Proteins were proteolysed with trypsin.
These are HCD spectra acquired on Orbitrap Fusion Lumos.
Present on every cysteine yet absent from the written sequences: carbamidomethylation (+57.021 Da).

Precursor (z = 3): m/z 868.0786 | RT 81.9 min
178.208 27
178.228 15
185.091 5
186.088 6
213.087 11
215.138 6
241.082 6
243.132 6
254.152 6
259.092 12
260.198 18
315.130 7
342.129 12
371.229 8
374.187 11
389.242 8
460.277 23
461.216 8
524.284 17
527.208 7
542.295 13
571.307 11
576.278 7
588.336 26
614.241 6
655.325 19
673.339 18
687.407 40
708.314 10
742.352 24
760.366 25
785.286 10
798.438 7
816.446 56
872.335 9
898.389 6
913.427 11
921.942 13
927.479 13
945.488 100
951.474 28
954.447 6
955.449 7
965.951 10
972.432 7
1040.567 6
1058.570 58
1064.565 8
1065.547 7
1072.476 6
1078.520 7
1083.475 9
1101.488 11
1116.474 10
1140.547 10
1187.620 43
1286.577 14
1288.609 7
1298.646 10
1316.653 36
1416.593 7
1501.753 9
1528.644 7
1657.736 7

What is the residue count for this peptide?
The peptide has 22 residues.

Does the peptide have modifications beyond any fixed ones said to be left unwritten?
Yes (a diglycine remnant of ubiquitin on K4).

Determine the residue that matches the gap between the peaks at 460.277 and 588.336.
Difference 128.059, in line with glutamine (Q) (residue mass 128.059).

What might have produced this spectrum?
EGLK(gg)MSPDEGQEELEEVQAELK (99%)

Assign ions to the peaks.
internal SP at 185.091; internal GQ at 186.088; internal PD at 213.087; internal EE-H2O at 241.082; internal EE at 259.092; y2 at 260.198; internal EGQ at 315.130; internal PDE at 342.129; y3-H2O at 371.229; internal K(gg)M at 374.187; y3 at 389.242; y4 at 460.277; internal K(gg)MS at 461.216; b4-H2O at 524.284; internal PDEGQ at 527.208; b4 at 542.295; y5-NH3 at 571.307; y5 at 588.336; b5-H2O at 655.325; b5 at 673.339; y6 at 687.407; b12²⁺ at 708.314; b6-H2O at 742.352; b6 at 760.366; y7-H2O at 798.438; y7 at 816.446; y16-NH3²⁺ at 913.427; y16²⁺ at 921.942; y8-H2O at 927.479; y8 at 945.488; b8-H2O at 954.447; b8-H2O M+1 at 955.449; b8 at 972.432; y9-H2O at 1040.567; y9 at 1058.570; b9-H2O at 1083.475; b9 at 1101.488; y10 at 1187.620; b11 at 1286.577; y11-H2O at 1298.646; y11 at 1316.653; y13 at 1501.753; b14 at 1657.736

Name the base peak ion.
The peak at m/z 945.488 is y8: the last 8 residues (EEVQAELK), charge 1+.